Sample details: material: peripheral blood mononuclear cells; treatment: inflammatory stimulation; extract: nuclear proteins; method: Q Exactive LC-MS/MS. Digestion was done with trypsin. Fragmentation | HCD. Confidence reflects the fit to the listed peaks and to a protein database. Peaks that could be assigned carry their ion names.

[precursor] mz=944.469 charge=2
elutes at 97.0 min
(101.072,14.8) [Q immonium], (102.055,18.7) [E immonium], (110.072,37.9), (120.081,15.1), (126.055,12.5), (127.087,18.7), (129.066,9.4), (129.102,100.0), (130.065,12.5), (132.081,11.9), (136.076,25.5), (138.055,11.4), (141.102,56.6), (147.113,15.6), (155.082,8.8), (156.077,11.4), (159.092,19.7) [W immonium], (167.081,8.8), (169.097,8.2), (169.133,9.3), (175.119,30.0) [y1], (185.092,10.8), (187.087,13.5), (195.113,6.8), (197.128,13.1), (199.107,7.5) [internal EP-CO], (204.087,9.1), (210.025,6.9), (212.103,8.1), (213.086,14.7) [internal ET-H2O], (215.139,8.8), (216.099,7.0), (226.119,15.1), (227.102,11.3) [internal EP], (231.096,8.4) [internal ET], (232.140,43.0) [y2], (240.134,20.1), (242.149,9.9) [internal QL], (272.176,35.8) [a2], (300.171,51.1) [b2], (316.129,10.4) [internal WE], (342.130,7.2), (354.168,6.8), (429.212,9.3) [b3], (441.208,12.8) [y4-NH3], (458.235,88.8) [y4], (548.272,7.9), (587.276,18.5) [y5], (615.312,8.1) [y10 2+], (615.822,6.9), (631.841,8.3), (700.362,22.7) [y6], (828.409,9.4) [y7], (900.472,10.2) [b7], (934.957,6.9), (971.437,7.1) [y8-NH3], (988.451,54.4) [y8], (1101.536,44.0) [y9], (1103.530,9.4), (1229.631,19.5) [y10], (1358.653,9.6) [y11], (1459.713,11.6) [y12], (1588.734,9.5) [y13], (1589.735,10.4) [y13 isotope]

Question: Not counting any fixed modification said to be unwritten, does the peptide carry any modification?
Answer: Yes. Modification entry: carbamidomethylation on C8.

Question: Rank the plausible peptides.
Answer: LWETEKIC[+57.0215]QLEPEGR
Match confidence: very high
Runners-up: none in contention

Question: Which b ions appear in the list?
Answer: b2, b3 and b7.

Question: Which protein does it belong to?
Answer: Nesprin-3 (SYNE3, Q6ZMZ3), residues 44 to 58.

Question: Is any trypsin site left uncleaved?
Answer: Cleavage did not occur after K6; the total is 1.